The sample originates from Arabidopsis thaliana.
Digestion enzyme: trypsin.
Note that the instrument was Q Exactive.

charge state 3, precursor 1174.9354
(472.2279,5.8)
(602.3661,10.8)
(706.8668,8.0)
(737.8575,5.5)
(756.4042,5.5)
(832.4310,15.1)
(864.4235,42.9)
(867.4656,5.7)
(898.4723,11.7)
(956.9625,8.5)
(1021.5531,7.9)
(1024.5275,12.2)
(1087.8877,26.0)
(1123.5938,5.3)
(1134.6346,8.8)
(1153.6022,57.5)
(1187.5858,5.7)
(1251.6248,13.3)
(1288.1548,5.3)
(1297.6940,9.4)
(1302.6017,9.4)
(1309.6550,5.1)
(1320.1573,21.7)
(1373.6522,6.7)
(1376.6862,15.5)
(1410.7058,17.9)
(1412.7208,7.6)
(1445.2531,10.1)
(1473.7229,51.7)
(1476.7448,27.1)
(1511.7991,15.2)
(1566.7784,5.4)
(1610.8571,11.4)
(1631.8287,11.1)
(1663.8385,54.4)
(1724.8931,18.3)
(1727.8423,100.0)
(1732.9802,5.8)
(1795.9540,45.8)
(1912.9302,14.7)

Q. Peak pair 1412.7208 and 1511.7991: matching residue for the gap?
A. Observed 99.0783, residue mass 99.0684, matched to valine (V).

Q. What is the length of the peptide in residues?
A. 33 amino acid residues.

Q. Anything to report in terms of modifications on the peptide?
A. Yes, the peptide bears oxidation on M1 and oxidation on M26.

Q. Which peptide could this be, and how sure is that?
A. M[+15.9949]NPLVSLLHLYDVVNAPGVTADVSHM[+15.9949]DTGAVVR - 99%

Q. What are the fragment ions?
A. 602.3661: y6, 864.4235: y8, 1187.5858: y11, 1302.6017: y12, 1373.6522: y13, 737.8575: y14^2+, 1727.8423: y17, 1912.9302: y19, 956.9625: y19^2+, 1251.6248: y24^2+, 1320.1573: y25^2+, 1376.6862: y26^2+, 1476.7448: y28^2+, 472.2279: b4, 1021.5531: b9, 1134.6346: b10, 1297.6940: b11, 1412.7208: b12, 706.8668: b12^2+, 1511.7991: b13, 756.4042: b13^2+, 1610.8571: b14, 1724.8931: b15, 1795.9540: b16, 898.4723: b16^2+, 1123.5938: y11-CH4SO, 1309.6550: y13-CH4SO, 1410.7058: y14-CH4SO, 1663.8385: y17-CH4SO, 1288.1548: y25-CH4SO^2+, 867.4656: b8-NH3, 1566.7784: b30-H2O^2+, 1153.6022: p-CH4SO^3+